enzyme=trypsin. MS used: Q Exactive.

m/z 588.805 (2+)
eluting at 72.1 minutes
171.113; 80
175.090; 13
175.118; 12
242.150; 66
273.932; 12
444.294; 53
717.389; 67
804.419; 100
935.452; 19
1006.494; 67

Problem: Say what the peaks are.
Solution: y1 at 175.118; y4 at 444.294; y7 at 717.389; y8 at 804.419; y9 at 935.452; y10 at 1006.494; b2 at 171.113; b3 at 242.150

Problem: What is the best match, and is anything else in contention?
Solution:
1. AVAMSGTDGLVR (0.99)

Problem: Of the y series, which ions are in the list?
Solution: y1, y4, y7, y8, y9 and y10.

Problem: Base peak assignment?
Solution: Peak at m/z 804.419, assigned y8: the last 8 residues (SGTDGLVR), charge 1+.

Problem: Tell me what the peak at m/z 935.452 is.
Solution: m/z 935.452 is identified as y9, representing the last 9 residues (MSGTDGLVR), charge 1+.